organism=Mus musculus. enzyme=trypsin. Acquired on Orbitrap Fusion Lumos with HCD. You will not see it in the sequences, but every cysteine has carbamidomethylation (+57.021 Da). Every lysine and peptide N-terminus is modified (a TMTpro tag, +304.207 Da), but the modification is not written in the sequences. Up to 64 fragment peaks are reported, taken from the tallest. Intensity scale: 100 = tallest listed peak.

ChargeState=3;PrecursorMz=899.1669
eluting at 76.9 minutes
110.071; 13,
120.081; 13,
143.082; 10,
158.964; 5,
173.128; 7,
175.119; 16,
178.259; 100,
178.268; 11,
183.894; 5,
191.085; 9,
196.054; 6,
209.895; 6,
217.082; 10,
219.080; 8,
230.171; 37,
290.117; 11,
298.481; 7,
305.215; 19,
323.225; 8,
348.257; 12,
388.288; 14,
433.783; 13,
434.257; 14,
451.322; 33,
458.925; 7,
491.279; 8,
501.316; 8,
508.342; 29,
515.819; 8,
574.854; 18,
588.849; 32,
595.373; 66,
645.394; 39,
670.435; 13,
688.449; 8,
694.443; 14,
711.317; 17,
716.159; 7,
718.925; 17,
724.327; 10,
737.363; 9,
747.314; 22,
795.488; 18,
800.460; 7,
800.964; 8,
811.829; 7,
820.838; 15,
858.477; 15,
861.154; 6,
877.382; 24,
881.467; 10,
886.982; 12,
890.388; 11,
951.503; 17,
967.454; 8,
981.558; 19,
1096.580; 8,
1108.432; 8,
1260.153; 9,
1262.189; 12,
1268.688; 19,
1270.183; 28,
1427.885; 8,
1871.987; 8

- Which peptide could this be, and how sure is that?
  {"EKYFLFYDGETVSGK": "very high, 99%"}

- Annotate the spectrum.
  y1 451.322, y2 508.342, y3 595.373, y4 694.443, y5 795.488, y7 981.558, y7²⁺ 491.279, y8 1096.580, b1 434.257, b2²⁺ 433.783, b4²⁺ 588.849, b5²⁺ 645.394, b6²⁺ 718.925, b7²⁺ 800.460, imm. F 120.081, tag ion 305.215, b7²⁺ M+1 800.964

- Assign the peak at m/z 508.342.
  mz=508.342; ion=y2; description=the last 2 residues (GK), charge 1+

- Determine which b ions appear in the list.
  b1, b2, b4, b5, b6 and b7.

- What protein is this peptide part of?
  Vacuolar protein sorting-associated protein 26B (Vps26b, Q8C0E2), residues 35 to 49.

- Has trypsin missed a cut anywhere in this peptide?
  1 (after K2).